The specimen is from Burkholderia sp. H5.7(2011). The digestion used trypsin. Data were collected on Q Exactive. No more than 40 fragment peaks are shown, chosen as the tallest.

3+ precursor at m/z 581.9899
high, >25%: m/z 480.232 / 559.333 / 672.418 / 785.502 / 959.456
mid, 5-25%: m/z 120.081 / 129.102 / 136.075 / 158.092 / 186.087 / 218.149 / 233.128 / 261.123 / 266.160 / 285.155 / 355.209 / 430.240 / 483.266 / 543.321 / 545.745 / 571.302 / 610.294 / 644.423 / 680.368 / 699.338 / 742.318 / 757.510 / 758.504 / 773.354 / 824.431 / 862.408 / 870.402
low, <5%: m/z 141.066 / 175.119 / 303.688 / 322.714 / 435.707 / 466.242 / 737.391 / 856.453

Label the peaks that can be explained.
- imm(F), 120.08
- imm(Y), 136.08
- y2, 218.15
- int PY-CO, 233.13
- int PY, 261.12
- int HK, 266.16
- y3, 355.21
- y4-NH3, 466.24
- y8^2, 480.23
- y4, 483.27
- b5, 559.33
- a6, 644.42
- b6, 672.42
- y6, 699.34
- int PYTDQH, 742.32
- a7, 757.51
- b7, 785.50
- y7, 862.41
- y8, 959.46

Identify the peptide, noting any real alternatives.
1) ARFLALLPYTDQHKA (confidence 0.99)

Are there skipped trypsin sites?
2 in total, after R2 and K14.